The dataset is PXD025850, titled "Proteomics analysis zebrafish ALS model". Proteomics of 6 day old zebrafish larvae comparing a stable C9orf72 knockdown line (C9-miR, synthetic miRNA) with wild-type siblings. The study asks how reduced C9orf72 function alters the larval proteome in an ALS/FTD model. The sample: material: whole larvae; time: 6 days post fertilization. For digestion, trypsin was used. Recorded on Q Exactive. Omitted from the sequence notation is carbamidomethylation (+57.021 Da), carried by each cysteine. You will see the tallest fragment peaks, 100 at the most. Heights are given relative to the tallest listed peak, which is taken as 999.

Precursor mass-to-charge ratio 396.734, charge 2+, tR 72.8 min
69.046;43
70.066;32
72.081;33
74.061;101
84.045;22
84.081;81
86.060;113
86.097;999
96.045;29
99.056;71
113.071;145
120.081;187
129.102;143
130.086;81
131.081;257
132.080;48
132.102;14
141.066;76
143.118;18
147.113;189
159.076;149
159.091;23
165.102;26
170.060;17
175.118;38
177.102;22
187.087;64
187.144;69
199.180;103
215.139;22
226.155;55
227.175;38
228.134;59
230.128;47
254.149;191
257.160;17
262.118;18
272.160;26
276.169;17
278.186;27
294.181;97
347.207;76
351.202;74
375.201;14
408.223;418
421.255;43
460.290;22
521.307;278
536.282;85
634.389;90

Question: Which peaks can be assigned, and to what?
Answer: 147.113 y1 +K, 294.181 y2 +F, 351.202 y3 +G, 408.223 y4 +G, 521.307 y5 +L, 634.389 y6 +L, 159.076 b2 +GT, 272.160 b3 +L, 129.102 y1-H2O, 130.086 y1-NH3, 276.169 y2-H2O, 141.066 b2-H2O, 254.149 b3-H2O, 131.081 a2, 187.144 TL-CO internal, 199.180 LL-CO internal, 215.139 TL internal, 227.175 LL internal, 228.134 LGG internal, 262.118 GGF internal, 375.201 LGGF internal, 74.061 immonium T, 84.081 immonium K-NH3, 86.097 immonium L/I, 120.081 immonium F

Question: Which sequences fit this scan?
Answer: GTLLGGFK (confidence 99%)